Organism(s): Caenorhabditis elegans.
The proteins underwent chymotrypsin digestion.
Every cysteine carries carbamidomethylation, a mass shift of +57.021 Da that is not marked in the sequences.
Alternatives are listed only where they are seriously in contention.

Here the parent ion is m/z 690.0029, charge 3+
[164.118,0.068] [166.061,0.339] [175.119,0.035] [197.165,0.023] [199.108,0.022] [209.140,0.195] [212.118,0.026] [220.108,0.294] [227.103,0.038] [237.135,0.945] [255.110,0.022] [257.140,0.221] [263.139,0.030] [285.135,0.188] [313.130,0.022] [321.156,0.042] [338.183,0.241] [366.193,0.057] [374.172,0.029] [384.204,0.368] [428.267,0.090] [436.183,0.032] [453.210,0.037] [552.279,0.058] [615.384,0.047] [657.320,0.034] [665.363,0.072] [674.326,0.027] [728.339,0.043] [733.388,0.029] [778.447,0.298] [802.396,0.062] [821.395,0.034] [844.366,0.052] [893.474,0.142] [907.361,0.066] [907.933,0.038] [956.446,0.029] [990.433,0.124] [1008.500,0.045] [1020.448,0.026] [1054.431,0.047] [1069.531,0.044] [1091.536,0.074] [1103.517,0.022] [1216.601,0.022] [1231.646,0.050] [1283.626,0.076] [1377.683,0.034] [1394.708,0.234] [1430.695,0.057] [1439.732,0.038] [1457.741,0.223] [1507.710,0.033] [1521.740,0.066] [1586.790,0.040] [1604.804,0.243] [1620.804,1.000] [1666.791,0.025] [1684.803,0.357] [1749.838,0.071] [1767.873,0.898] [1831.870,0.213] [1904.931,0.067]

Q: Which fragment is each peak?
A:
209.140  a2
237.135  b2
321.156  y2-NH3
338.183  y2
366.193  b3-H2O
374.172  int(FPE)
384.204  b3
436.183  y3-NH3
453.210  y3
552.279  y4
665.363  y5
778.447  y6
893.474  y7
907.933  y14-NH3++
1008.500  y8
1091.536  y9-CH4SO
1394.708  y11-CH4SO
1620.804  y13-CH4SO
1666.791  y13-H2O
1684.803  y13
1767.873  y14-CH4SO
1831.870  y14
1904.931  y15-CH4SO

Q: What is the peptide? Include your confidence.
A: VHFPEFRM(ox)DDILVDRY
Assignment confidence: 99%

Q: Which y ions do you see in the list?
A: y2, y3, y4, y5, y6, y7, y8, y13 and y14.

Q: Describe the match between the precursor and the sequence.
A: By calculation the m/z is 690.0034, which means an error of -0.7 ppm.

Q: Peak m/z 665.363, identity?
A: The peak at m/z 665.363 belongs to y5, i.e. the last 5 residues (LVDRY), charge 1+.

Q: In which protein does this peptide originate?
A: NADH dehydrogenase [ubiquinone] 1 alpha subcomplex subunit 10, mitochondrial (nuo-4, Q21233), residues 99 to 114.